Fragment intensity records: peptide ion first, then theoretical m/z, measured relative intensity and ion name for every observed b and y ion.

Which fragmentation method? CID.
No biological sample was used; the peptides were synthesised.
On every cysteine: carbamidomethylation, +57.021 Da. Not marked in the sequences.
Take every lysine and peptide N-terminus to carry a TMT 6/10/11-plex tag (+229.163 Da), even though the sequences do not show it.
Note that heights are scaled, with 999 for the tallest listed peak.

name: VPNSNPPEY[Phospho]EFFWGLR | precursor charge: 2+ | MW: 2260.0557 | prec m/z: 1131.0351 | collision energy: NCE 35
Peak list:
329.239,100 "b1"
345.224,20 "y3"
531.304,60 "y4"
540.334,40 "b3"
599.260,20 "y8(2+)"
627.366,50 "b4"
678.372,30 "y5"
712.308,30 "y10(2+)"
741.409,599 "b5"
760.834,120 "y11(2+)"
817.856,20 "y12(2+)"
825.441,110 "y6"
838.462,20 "b6"
861.372,80 "y13(2+)"
918.393,70 "y14(2+)"
935.515,20 "b7"
954.483,30 "y7"
966.919,110 "y15(2+)"
1064.557,110 "b8"
1197.513,60 "y8"
1307.587,10 "b9"
1326.555,20 "y9"
1423.608,110 "y10"
1436.630,30 "b10"
1520.661,999 "y11"
1583.698,20 "b11"
1634.704,40 "y12"
1721.736,40 "y13"
1730.766,30 "b12"
1835.779,70 "y14"
1916.846,60 "b13"
1932.832,270 "y15"

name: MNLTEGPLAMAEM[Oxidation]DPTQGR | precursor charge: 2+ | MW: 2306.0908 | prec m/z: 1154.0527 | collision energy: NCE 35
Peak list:
361.211,35 "b1"
475.254,70 "b2"
558.299,999 "y5"
588.338,105 "b3"
673.326,70 "y6"
689.385,105 "b4"
818.428,315 "b5"
820.362,53 "y7"
875.449,140 "b6"
949.404,35 "y8"
972.502,35 "b7"
973.951,18 "y18(2+)"
1020.441,70 "y9"
1085.586,123 "b8"
1156.623,70 "b9"
1222.519,53 "y11"
1287.664,123 "b10"
1358.701,70 "b11"
1432.656,53 "y13"
1487.744,105 "b12"
1489.677,175 "y14"
1618.720,53 "y15"
1634.779,18 "b13"
1719.768,53 "y16"
1749.806,315 "b14"
1946.895,18 "y18"
1947.906,18 "b16"

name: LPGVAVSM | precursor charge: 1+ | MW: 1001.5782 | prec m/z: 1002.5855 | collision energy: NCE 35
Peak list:
343.254,220 "b1"
440.307,20 "b2"
497.328,80 "b3"
596.397,290 "b4"
660.339,999 "y7"
667.434,519 "b5"
766.502,739 "b6"
853.534,340 "b7"

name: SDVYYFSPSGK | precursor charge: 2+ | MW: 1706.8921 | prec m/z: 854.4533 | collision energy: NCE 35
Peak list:
317.202,80 "b1"
376.276,90 "y1"
432.229,779 "b2"
433.297,220 "y2"
520.329,60 "y3"
531.298,390 "b3"
617.382,999 "y4"
694.361,659 "b4"
704.414,759 "y5"
857.424,140 "b5"
1004.493,440 "b6"
1014.546,519 "y7"
1091.525,420 "b7"
1177.609,420 "y8"
1188.578,20 "b8"
1275.609,80 "b9"
1276.677,320 "y9"
1332.631,30 "b10"
1391.704,60 "y10"

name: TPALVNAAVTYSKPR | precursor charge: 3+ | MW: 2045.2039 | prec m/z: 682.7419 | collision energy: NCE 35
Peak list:
272.172,50 "y2"
315.218,30 "y3(2+)"
331.218,180 "b1"
358.734,20 "y4(2+)"
440.266,40 "y5(2+)"
490.790,50 "y6(2+)"
499.308,80 "b3"
540.324,50 "y7(2+)"
575.843,70 "y8(2+)"
611.361,60 "y9(2+)"
612.392,330 "b4"
629.430,80 "y3"
668.383,420 "y10(2+)"
711.460,150 "b5"
716.462,150 "y4"
717.917,60 "y11(2+)"
774.459,60 "y12(2+)"
809.978,40 "y13(2+)"
825.503,50 "b6"
858.504,999 "y14(2+)"
879.525,200 "y5"
888.027,150 "b13(2+)"
896.540,60 "b7"
936.553,150 "b14(2+)"
967.577,100 "b8"
980.573,320 "y6"
1066.646,40 "b9"
1079.641,130 "y7"
1150.678,100 "y8"
1167.693,10 "b10"
1221.715,30 "y9"
1335.758,50 "y10"
1434.827,20 "y11"

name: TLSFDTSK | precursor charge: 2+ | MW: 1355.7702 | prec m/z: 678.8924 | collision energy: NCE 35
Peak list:
331.218,170 "b1"
376.276,130 "y1"
444.302,170 "b2"
463.308,100 "y2"
513.787,30 "y7(2+)"
531.334,160 "b3"
564.355,999 "y3"
793.429,959 "b5"
826.451,170 "y5"
894.477,70 "b6"
913.483,310 "y6"
981.509,40 "b7"
1026.567,210 "y7"